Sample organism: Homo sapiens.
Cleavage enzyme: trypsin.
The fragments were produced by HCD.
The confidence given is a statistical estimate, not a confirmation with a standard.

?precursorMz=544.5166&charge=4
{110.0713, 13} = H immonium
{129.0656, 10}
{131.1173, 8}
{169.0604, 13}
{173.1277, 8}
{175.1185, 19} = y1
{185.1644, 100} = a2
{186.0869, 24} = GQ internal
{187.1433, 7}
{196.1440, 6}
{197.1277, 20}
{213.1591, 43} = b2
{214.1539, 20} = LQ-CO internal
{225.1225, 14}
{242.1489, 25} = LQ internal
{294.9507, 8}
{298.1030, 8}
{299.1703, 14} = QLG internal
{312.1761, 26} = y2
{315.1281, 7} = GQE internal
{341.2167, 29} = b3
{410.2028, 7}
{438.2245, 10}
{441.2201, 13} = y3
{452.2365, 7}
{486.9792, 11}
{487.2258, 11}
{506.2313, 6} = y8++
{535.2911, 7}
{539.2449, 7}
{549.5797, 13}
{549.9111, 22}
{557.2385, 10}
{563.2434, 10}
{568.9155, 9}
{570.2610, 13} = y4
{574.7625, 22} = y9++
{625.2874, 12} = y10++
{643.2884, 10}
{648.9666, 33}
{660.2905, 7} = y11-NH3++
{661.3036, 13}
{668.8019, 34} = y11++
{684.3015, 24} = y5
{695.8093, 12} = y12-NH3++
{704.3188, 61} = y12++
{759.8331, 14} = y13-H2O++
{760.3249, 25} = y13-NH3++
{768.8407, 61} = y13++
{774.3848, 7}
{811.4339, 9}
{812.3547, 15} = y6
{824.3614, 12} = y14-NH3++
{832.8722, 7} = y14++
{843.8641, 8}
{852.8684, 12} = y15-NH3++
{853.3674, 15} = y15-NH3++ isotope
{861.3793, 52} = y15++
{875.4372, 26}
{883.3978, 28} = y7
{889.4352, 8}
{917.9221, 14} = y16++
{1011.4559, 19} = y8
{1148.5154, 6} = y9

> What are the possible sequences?
VLQLGQEASTHQAQNEEHR
Certainty: 0.99